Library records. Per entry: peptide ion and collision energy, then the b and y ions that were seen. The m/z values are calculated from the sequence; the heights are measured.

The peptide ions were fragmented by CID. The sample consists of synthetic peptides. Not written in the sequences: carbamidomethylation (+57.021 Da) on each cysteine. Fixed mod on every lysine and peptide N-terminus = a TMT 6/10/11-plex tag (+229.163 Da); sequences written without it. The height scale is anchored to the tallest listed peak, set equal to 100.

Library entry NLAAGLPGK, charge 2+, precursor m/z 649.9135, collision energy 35
344.2131	16	b1
376.2757	11	y1
386.2499	3	y6²⁺
433.2972	4	y2
457.2972	21	b2
528.3343	37	b3
530.3500	100	y3
599.3714	40	b4
643.4340	9	y4
656.3929	23	b5
700.4555	25	y5
769.4769	62	b6
771.4926	29	y6
842.5297	23	y7
866.5297	4	b7
923.5512	1	b8
955.6138	9	y8

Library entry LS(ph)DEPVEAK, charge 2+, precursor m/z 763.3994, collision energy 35
343.2543	11	b1
376.2757	23	y1
447.3128	40	y2
510.2526	5	b2
576.3555	19	y3
625.2796	56	b3
675.4238	5	y4
754.3221	45	b4
772.4766	74	y5
851.3749	1	b5
901.5192	100	y6
950.4434	10	b6
1016.5461	47	y7
1079.4860	18	b7
1150.5231	10	b8
1183.5446	4	y8

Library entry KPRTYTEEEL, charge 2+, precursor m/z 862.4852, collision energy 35
552.8502	3	b5²⁺
587.4281	34	b1
603.3740	8	b6²⁺
667.8953	45	b7²⁺
732.4166	63	b8²⁺
783.3407	26	y6
796.9379	100	b9²⁺
840.5820	35	b3
1104.6930	1	b5
1137.5422	35	y9
1334.7832	1	b7
1463.8258	1	b8